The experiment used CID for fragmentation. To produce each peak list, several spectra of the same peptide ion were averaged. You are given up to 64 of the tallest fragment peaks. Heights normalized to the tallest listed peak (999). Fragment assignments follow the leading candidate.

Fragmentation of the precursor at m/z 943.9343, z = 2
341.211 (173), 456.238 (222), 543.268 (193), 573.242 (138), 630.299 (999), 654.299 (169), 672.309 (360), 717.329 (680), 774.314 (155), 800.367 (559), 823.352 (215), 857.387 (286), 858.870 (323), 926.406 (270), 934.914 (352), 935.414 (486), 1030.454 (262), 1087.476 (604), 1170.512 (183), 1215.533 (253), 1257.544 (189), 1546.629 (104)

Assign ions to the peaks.
  341.211 b4
  456.238 b5
  543.268 b6
  630.299 y5
  654.299 b7-H2O
  672.309 b7
  717.329 y6
  800.367 b8
  823.352 y15^2
  857.387 b9
  858.870 y16^2
  926.406 b10-H2O
  934.914 prec-H2O^2
  935.414 prec-NH3^2
  1030.454 y9
  1087.476 y10
  1170.512 b12
  1215.533 y11
  1257.544 b13
  1546.629 y14

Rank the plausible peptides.
AVAVDSEQGSPESPEQEK
Reliability: confident

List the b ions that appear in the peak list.
b4, b5, b6, b7, b8, b9, b12 and b13.